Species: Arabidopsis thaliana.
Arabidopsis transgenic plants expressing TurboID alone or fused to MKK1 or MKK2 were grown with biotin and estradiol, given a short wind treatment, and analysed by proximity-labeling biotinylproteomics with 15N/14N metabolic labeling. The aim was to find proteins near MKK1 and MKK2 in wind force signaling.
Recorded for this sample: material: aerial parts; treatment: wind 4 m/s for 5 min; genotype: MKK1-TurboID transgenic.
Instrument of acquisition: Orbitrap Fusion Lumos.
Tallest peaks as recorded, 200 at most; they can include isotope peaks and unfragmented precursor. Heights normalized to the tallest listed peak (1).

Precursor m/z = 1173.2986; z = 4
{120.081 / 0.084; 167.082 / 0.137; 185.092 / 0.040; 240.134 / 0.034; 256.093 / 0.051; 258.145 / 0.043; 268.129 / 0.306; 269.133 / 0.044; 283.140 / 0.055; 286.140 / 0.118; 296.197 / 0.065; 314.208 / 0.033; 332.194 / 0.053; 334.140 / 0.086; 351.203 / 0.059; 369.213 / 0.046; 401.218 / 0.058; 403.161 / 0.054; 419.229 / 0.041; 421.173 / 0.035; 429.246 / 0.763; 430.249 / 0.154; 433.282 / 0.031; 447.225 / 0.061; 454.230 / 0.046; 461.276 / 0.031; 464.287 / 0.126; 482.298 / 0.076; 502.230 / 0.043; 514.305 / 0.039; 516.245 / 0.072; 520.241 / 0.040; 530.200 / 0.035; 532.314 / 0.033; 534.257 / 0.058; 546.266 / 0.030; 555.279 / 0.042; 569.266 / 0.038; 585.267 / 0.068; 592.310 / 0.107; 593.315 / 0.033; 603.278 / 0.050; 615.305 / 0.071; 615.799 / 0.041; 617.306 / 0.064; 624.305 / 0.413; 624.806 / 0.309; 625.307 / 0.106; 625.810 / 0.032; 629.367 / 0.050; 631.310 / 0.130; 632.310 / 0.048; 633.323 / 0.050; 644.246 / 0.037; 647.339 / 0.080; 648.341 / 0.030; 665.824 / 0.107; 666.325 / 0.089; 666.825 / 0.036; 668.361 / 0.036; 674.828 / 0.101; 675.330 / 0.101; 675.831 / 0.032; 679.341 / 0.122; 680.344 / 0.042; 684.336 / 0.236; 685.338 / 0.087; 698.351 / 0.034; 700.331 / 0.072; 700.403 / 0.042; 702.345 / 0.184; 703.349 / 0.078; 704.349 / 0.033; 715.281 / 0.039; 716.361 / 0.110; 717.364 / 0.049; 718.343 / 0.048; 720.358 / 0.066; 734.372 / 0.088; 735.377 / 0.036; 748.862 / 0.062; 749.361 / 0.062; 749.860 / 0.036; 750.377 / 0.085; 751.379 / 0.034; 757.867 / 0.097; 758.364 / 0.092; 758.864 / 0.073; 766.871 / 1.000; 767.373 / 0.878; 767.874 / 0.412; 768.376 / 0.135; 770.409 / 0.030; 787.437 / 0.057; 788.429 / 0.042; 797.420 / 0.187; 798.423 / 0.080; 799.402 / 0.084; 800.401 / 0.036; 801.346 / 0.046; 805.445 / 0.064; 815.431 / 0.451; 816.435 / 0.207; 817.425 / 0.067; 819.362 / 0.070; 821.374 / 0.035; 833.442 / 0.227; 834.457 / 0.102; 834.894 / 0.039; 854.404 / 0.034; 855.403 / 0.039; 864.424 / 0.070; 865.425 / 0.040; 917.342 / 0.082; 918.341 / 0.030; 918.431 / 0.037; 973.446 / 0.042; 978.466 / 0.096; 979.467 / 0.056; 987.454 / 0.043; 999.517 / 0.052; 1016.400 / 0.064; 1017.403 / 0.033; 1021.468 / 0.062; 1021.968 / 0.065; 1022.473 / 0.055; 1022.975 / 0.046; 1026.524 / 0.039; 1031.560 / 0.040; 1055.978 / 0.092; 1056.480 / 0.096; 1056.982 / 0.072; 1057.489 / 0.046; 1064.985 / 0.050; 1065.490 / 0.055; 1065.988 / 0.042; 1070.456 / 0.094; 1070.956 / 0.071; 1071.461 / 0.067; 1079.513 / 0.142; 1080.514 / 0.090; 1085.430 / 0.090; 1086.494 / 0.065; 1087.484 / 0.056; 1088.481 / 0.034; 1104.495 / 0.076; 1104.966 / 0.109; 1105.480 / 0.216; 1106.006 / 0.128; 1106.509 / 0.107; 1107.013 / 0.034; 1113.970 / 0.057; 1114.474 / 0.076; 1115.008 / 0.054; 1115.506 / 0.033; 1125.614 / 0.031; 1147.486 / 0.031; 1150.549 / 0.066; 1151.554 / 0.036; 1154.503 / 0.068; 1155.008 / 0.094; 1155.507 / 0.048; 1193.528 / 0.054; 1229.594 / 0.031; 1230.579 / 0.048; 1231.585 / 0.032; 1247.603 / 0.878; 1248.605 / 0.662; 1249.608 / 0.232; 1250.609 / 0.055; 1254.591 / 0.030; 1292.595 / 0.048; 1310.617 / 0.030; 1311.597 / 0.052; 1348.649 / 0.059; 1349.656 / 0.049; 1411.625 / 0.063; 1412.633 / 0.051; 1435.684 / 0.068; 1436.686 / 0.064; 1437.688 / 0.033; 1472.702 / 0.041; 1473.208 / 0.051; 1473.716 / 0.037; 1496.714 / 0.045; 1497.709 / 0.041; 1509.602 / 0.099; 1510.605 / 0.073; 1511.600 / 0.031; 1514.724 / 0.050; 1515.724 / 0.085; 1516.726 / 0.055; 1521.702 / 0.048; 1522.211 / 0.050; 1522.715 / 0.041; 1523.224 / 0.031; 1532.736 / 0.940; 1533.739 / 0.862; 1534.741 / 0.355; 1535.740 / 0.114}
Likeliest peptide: no confident match